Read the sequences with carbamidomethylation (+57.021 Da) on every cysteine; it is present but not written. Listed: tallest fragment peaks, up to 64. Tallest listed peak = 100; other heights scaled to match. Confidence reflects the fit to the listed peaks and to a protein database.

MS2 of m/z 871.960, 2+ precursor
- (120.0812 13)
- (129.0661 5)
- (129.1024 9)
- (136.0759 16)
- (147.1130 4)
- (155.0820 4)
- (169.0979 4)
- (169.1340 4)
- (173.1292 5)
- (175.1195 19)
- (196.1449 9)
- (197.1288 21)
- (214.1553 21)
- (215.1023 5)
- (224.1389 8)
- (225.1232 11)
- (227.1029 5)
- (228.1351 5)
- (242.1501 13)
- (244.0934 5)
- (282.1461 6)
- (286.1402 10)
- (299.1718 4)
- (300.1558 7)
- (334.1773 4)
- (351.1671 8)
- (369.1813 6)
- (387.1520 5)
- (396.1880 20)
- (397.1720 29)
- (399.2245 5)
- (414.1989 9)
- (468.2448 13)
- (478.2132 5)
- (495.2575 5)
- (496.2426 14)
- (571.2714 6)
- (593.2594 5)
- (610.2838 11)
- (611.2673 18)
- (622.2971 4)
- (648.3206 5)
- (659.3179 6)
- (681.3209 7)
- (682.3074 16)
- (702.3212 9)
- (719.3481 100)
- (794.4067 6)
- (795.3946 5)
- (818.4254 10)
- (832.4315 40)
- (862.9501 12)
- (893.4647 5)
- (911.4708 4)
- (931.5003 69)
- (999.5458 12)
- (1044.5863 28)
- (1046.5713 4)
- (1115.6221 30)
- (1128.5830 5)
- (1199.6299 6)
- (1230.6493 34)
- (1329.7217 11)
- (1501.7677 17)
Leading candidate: QLGDVDAIVIPGGFGER
Probability: 0.99
Modified residues: none | Chemical formula: C77H123N21O25 | Explained intensity: 76% | Cleavages seen: 11 of 16 | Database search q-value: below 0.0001 | Protein match: CTP synthase (pyrG, A0ABY6I309) | Organism: Streptomyces peucetius | Measured neutral mass: 1741.905 Da | Residues the ladder does not order: Q1-L2, G12-E16
Explained peaks:
ion	m/z
y7	719.3481
y9	931.5003
y8	832.4315
y12	1230.6493
y11	1115.6221
b4-NH3	397.1720
y10	1044.5863
a2	214.1553
b4-H2O	396.1880
y1	175.1195
b6-NH3	611.2673
y15	1501.7677
b7-NH3	682.3074
b5-NH3	496.2426
b2	242.1501
F immonium	120.0812
precursor-H2O²⁺	862.9501
b2-NH3	225.1232
b6-H2O	610.2838
y13	1329.7217
int. LGD	286.1402
y7-NH3	702.3212
b4	414.1989
b2-H2O	224.1389
b7-H2O	681.3209
int. DAI	300.1558
b8-H2O	794.4067
b3-NH3	282.1461
int. DV	215.1023
b5-H2O	495.2575
int. VDAI	399.2245
b8-NH3	795.3946
int. GDVD	387.1520
y6	622.2971
b3	299.1718
int. PG	155.0820

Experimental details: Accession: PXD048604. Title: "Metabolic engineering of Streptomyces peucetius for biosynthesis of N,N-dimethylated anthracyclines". Sample species: Streptomyces peucetius subsp. caesius. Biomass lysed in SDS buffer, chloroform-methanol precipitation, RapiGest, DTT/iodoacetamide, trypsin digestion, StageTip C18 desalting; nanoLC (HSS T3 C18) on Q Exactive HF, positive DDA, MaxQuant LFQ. Protein cleavage by trypsin. Data were collected with HCD fragmentation on Q Exactive HF.